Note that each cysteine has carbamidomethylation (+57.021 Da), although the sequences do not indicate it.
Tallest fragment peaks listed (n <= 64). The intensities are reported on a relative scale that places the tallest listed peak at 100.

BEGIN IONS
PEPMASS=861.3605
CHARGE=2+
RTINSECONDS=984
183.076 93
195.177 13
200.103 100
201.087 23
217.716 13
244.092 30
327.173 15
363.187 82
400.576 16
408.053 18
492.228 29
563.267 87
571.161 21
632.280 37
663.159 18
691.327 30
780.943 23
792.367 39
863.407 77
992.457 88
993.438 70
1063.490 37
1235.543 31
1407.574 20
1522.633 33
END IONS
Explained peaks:
* 363.19 = y3
* 492.23 = y4
* 563.27 = y5
* 691.33 = y6
* 792.37 = y7
* 863.41 = y8
* 992.46 = y9
* 1063.49 = y10
* 1235.54 = y12
* 1407.57 = y14
* 1522.63 = y15
* 200.10 = b2
* 183.08 = b2-NH3
* 201.09 = int(AE)
* 244.09 = int(QD)
Best hit: AQDGDGDAEATQAESEK (99%)
Molecular formula: C66H104N20O34
Calculated monoisotopic mass: 1720.7024 Da
Bond coverage: 11 of 16
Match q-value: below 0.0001
Protein: SAM domain-containing protein (LMXM_08_29_2630, E9ALG1)
Residues: 527-543
Taxon: Leishmania mexicana
Neutral mass: 1720.706 Da

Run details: Organism(s): Leishmania mexicana MHOM/GT/2001/U1103. Protein digestion was performed with trypsin. The mass spectrometer used was Q Exactive, with HCD as the fragmentation method.